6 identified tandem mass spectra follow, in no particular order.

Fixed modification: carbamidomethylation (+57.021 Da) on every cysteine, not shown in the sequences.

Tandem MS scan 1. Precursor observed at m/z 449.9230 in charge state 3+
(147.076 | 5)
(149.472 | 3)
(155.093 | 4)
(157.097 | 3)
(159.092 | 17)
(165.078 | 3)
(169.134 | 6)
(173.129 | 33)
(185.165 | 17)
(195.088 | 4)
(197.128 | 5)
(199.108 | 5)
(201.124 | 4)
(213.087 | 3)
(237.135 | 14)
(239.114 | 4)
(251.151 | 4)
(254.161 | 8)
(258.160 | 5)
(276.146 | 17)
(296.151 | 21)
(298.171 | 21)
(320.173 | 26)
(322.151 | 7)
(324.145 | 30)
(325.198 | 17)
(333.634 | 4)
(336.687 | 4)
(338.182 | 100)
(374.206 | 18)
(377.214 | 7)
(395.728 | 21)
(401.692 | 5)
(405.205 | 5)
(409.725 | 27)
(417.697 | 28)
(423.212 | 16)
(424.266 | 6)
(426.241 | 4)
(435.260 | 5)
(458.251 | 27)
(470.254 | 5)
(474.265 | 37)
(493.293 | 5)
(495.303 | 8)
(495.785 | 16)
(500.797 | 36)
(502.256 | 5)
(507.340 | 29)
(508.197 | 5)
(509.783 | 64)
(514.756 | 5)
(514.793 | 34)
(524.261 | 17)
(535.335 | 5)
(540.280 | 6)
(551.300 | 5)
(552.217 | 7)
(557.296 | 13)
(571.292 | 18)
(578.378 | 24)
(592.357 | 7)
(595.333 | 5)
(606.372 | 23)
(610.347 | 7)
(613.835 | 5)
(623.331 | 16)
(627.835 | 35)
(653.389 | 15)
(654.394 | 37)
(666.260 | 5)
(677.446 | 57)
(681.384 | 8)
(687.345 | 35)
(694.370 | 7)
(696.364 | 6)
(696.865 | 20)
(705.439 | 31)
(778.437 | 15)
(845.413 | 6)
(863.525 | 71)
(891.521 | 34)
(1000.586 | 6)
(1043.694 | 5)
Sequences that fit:
- TVHWVAPRAPIT (99%)
Mods: none
Error: +0.9 ppm
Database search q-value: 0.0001
Matched peaks: 159.09 is immonium W, 173.13 is a2, 201.12 is b2, 320.17 is b3-H2O, 325.20 is int. APR, 338.18 is b3, 423.21 is int. VHW, 424.27 is int. VAPR, 474.27 is b8²⁺, 509.78 is b9²⁺, 524.26 is b4, 535.34 is int. PRAPI, 595.33 is a5, 623.33 is b5, 654.39 is y6, 694.37 is b6

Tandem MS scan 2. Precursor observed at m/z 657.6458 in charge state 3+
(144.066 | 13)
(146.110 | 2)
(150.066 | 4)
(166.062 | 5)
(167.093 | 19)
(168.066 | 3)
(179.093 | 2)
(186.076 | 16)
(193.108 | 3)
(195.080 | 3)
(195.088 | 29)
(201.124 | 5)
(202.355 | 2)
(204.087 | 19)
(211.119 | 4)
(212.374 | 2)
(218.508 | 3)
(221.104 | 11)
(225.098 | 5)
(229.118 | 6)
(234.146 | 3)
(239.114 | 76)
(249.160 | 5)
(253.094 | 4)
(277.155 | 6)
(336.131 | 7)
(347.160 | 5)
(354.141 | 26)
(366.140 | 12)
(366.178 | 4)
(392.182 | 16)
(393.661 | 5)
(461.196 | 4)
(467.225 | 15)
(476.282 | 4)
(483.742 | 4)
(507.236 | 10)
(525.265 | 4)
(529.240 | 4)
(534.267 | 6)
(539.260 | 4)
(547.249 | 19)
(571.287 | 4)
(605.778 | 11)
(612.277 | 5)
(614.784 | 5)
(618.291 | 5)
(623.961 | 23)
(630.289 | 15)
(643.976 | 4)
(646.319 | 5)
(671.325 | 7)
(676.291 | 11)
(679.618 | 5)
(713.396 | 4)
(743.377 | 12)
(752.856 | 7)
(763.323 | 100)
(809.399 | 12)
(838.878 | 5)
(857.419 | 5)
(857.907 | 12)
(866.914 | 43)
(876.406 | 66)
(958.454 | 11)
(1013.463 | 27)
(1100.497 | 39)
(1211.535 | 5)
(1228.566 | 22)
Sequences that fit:
- THDLYIQSHISENREE (99%)
Mods: none
Error: +1.3 ppm
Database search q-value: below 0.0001
Matched peaks: 201.12 is int. IS, 211.12 is a2, 221.10 is b2-H2O, 225.10 is int. SH, 229.12 is int. DL, 239.11 is b2, 249.16 is int. LY-CO, 253.09 is int. HD, 277.16 is int. LY, 336.13 is b3-H2O, 354.14 is b3, 366.18 is int. HDL, 392.18 is int. DLY, 467.23 is b4, 507.24 is y8²⁺, 529.24 is y4-H2O, 539.26 is b9-H2O²⁺, 547.25 is y4, 605.78 is y10-H2O²⁺, 612.28 is b5-H2O, 614.78 is y10²⁺, 623.96 is y15³⁺, 630.29 is b5, 671.33 is y11²⁺, 676.29 is y5, 743.38 is b6, 752.86 is y12²⁺, 763.32 is y6, 809.40 is y13²⁺, 857.91 is y14-H2O²⁺, 866.91 is y14²⁺, 876.41 is y7, 1013.46 is y8, 1100.50 is y9, 1211.54 is y10-NH3, 1228.57 is y10

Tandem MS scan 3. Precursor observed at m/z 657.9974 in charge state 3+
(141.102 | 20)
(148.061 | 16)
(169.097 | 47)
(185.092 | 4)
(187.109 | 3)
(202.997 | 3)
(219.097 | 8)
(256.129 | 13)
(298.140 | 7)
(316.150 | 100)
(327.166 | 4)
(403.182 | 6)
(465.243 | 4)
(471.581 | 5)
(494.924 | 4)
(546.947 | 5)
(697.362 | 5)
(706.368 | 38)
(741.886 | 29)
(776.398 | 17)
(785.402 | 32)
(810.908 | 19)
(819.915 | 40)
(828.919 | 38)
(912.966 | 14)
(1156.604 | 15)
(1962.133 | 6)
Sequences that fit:
- KSEEGKQRAAAPSAASSPAE (90%)
Mods: none
Error: +2.3 ppm
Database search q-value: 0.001
Matched peaks: 141.10 is int. AP-CO, 148.06 is y1, 169.10 is int. AP, 185.09 is int. PS, 219.10 is y2, 256.13 is int. APS, 298.14 is y3-H2O, 316.15 is y3, 327.17 is b3-H2O, 403.18 is y4, 697.36 is b14-H2O²⁺, 706.37 is b14²⁺, 741.89 is b15²⁺, 776.40 is b16-H2O²⁺, 785.40 is b16²⁺, 819.92 is b17-H2O²⁺, 828.92 is b17²⁺, 912.97 is b19²⁺, 1156.60 is b11

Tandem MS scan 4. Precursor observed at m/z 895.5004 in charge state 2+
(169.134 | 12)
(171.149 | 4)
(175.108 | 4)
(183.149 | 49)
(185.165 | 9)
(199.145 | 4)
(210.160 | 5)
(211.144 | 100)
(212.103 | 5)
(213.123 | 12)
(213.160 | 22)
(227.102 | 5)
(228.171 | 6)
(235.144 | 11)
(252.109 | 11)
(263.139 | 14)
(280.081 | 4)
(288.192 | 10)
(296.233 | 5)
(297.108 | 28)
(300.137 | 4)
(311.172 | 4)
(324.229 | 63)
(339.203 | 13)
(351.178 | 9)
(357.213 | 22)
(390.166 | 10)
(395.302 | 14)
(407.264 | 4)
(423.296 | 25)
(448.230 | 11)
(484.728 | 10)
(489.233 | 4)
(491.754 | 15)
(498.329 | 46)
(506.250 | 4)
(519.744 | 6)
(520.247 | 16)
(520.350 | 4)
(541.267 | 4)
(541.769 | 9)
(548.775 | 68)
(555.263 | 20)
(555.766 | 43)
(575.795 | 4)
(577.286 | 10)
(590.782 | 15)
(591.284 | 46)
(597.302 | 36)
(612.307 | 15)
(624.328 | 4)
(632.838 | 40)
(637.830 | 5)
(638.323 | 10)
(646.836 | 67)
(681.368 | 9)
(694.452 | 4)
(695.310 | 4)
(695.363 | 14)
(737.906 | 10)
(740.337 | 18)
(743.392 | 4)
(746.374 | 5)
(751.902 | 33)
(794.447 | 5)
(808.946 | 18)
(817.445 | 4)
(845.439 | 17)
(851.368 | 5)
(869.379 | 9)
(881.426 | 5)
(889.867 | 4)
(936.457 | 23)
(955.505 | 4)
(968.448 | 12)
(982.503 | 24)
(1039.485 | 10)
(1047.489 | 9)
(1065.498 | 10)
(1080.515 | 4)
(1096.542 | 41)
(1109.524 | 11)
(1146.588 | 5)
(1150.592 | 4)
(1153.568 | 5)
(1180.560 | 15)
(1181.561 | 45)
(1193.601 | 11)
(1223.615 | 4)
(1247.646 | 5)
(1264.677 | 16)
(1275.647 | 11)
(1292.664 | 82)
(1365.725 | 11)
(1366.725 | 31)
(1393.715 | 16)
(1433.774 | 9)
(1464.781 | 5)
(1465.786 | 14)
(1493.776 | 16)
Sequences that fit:
- KVEPYEVHNPVPLIVG (99%)
Mods: none
Error: +4.9 ppm
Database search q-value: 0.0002
Matched peaks: 175.11 is y2, 185.17 is int. IV-CO, 210.16 is b2-H2O, 211.14 is b2-NH3, 212.10 is int. NP, 213.16 is int. IV, 227.10 is int. EP, 228.17 is b2, 252.11 is int. HN, 288.19 is y3, 311.17 is int. NPV, 324.23 is int. PLI, 339.20 is b3-H2O, 351.18 is int. VHN, 357.21 is b3, 390.17 is int. EPY, 407.26 is int. PVPL, 423.30 is int. VPLI, 448.23 is int. VHNP, 489.23 is int. VEPY, 491.75 is b8²⁺, 498.33 is y5, 520.35 is int. PVPLI, 548.78 is b9²⁺, 597.30 is b10²⁺, 637.83 is b11-H2O²⁺, 638.32 is b11-NH3²⁺, 646.84 is b11²⁺, 694.45 is y7, 695.36 is b12²⁺, 740.34 is int. PYEVHN, 743.39 is b13-NH3²⁺, 746.37 is b6, 751.90 is b13²⁺, 817.45 is a7, 845.44 is b7, 982.50 is b8, 1096.54 is b9, 1193.60 is b10, 1264.68 is a11, 1275.65 is b11-NH3, 1292.66 is b11, 1433.77 is y13

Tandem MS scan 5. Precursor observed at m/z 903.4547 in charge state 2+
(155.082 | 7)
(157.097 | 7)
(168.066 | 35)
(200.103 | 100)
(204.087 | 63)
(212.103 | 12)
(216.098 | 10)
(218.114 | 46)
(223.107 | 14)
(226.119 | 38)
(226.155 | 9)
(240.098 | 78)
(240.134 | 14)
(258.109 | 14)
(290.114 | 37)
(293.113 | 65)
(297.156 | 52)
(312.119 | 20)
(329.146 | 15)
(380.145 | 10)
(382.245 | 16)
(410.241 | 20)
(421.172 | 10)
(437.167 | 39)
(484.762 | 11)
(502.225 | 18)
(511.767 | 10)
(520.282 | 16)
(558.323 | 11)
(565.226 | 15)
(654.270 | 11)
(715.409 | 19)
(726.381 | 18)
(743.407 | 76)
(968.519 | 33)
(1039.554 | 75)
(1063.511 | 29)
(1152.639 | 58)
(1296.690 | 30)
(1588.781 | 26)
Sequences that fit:
- KINTTNAPQAIGSYEQA (90%)
Mods: none
Error: -0.4 ppm
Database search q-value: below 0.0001
Matched peaks: 200.10 is y2-H2O, 218.11 is y2, 297.16 is int. APQ, 329.15 is y3-H2O, 380.15 is int. SYE, 410.24 is int. PQAI, 421.17 is int. YEQ, 437.17 is int. GSYE, 484.76 is b9²⁺, 511.77 is b10-NH3²⁺, 520.28 is b10²⁺, 558.32 is b5, 654.27 is y6, 715.41 is a7, 726.38 is b7-NH3, 743.41 is b7, 968.52 is b9, 1039.55 is b10, 1063.51 is y10, 1152.64 is b11, 1296.69 is b13, 1588.78 is b15

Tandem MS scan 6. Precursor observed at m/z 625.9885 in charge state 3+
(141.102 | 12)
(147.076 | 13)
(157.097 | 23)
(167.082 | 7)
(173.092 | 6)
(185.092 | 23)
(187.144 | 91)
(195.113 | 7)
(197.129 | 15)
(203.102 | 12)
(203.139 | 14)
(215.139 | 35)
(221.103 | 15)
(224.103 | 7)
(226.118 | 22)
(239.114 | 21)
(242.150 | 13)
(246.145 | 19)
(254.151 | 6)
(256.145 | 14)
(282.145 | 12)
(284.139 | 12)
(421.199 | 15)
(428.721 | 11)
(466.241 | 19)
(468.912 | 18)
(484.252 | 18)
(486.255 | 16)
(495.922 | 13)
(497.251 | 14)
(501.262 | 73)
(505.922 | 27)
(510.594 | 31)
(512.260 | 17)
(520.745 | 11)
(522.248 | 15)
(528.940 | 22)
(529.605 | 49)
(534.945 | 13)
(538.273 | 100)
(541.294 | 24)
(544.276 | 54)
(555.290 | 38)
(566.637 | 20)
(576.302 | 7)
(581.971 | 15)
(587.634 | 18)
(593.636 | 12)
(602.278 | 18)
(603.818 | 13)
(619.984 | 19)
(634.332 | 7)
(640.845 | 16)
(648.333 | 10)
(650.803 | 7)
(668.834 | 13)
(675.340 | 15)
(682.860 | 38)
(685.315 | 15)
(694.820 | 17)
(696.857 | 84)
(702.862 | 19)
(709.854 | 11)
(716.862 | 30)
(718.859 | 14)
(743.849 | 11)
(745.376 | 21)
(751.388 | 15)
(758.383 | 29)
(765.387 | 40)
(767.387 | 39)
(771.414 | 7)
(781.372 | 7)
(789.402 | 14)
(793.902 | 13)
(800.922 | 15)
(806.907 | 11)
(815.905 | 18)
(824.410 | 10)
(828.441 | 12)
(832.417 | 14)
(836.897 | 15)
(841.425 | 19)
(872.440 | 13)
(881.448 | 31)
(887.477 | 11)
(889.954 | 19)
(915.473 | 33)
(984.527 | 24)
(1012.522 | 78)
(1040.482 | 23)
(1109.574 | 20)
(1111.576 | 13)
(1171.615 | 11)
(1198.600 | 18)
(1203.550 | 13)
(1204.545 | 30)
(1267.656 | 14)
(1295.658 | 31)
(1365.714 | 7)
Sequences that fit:
- PPSGPTYRGPVPWHTIN (99%)
Mods: none
Error: +0.5 ppm
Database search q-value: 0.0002
Matched peaks: 195.11 is b2, 246.15 is y2, 254.15 is a3, 282.15 is b3, 421.20 is int. PWH, 428.72 is b8²⁺, 466.24 is y4-H2O, 484.25 is y4, 522.25 is int. PWHT, 555.29 is b11²⁺, 593.64 is y16³⁺, 603.82 is b12²⁺, 619.98 is precursor-H2O³⁺, 696.86 is b13²⁺, 765.39 is b14²⁺, 767.39 is y6, 789.40 is y14-NH3²⁺, 806.91 is b15-H2O²⁺, 815.91 is b15²⁺, 832.42 is y15-H2O²⁺, 841.43 is y15²⁺, 881.45 is y16-NH3²⁺, 889.95 is y16²⁺, 1109.57 is b11

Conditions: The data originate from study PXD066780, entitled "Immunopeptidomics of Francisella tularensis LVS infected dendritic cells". The experiment did not involve protease digestion of the sample. Acquisition was done on Q Exactive.